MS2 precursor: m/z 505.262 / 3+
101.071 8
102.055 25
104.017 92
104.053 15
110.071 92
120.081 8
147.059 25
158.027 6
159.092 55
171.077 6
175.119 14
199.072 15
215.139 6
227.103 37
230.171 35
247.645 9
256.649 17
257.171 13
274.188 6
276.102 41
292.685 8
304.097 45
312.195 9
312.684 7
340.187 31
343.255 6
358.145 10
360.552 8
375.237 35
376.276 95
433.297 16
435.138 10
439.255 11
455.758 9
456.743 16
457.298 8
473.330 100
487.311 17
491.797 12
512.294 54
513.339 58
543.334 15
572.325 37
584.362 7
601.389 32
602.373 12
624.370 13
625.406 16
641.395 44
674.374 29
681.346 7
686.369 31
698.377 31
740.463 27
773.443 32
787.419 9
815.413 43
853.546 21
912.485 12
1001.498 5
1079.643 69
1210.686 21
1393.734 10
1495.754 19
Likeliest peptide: C[Propionamide]EMPELVQHK[TMT6plex]
ID confidence: very strong, 99%
Mods: propionamide on C1 and a TMT 6/10/11-plex tag on K10 | Backbone bonds with an ion: 8 of 9 | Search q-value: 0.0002
What each peak is:
101.07 → imm. Q
102.06 → imm. E
104.05 → imm. M
110.07 → imm. H
147.06 → a1
230.17 → tag ion
257.17 → y2^2
276.10 → a2
304.10 → b2
312.68 → y3-NH3^2
340.19 → PEL internal
358.15 → EMP internal
360.55 → y7^3
376.28 → y1
435.14 → b3
439.26 → PELV internal
491.80 → y6^2
513.34 → y2
624.37 → y3-NH3
641.40 → y3
740.46 → y4
853.55 → y5
1079.64 → y7
1210.69 → y8

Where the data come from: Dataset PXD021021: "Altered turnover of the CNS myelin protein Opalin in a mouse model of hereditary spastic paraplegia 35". This one is from Mus musculus. Conditions of this sample: material: brain myelin; mixed conditions: wild type and FA2H knockout at 6, 13 and 17 months. Enzyme used for proteolysis: trypsin. For these measurements the instrument was LTQ Orbitrap Velos. Peaks come from MaxQuant's processed lists, in which most multiply charged fragments are given as 1+.